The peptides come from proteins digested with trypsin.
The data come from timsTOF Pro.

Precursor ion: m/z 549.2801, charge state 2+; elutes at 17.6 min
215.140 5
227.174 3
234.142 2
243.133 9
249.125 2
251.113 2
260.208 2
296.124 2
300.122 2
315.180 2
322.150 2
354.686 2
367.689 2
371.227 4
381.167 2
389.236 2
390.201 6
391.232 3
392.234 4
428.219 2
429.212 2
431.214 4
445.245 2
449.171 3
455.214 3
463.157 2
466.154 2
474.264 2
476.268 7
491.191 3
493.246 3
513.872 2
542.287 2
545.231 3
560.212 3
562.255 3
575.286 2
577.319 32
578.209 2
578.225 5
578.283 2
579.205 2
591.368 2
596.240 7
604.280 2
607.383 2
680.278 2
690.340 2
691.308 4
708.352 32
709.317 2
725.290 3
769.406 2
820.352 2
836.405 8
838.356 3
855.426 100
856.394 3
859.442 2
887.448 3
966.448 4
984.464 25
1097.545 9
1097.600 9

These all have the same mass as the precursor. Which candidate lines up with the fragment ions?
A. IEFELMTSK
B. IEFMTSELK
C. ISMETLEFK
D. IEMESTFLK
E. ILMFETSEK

Answer: B (IEFMTSELK). Matching the b and y ions to the spectrum gives 8 for A, 12 for B, 2 for C, 6 for D and 2 for E.

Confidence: 0.99
Peaks accounted for: 389.236 y3, 476.268 y4, 577.319 y5, 708.352 y6, 354.686 y6^2+, 855.426 y7, 428.219 y7^2+, 984.464 y8, 243.133 b2, 390.201 b3, 709.317 b6, 838.356 b7, 371.227 y3-H2O, 690.340 y6-H2O, 966.448 y8-H2O, 604.280 b5-H2O, 691.308 b6-H2O, 820.352 b7-H2O, 215.140 a2, 1097.545 precursor, 431.214 internal TSEL, 449.171 internal MTSE